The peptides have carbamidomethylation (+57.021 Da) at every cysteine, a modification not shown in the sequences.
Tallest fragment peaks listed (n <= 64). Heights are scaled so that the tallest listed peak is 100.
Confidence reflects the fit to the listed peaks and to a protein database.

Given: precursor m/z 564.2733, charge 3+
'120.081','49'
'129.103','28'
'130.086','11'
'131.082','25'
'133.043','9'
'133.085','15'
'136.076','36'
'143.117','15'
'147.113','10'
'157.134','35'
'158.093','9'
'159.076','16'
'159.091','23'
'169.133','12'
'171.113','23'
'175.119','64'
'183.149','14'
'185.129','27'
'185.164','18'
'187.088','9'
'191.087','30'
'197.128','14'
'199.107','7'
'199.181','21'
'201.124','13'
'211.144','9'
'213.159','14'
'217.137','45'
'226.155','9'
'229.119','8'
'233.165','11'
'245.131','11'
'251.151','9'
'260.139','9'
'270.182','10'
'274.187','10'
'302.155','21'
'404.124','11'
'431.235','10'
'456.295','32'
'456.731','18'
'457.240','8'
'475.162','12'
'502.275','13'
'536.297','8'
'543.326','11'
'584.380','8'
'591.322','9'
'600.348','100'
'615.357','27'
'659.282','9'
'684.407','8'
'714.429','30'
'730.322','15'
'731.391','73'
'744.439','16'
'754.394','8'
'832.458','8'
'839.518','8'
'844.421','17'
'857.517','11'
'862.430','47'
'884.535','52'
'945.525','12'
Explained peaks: {"immonium C(cam)": 133.04, "a2": 157.13, "y1-NH3": 158.09, "y1": 175.12, "b2": 185.13, "internal AVM": 302.16, "internal CGAD": 404.12, "y4": 456.30, "y5": 543.33, "y6": 600.35, "b7": 659.28, "b8": 730.32, "y7": 731.39, "y8-H2O": 844.42, "y8": 862.43}
Proposed peptides:
* AIACGADAVMMGSPLAR	99%
Modified residues: only the fixed ones
Calculated monoisotopic mass: 1689.8001 Da
Error: -1.2 ppm
Explained intensity: 37%
Organism: Streptomyces rimosus

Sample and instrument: organism=Streptomyces rimosus subsp. rimosus. The digesting enzyme was trypsin. Instrument | Q Exactive HF. Charge deconvolution was applied to those fragments whose charge was readable.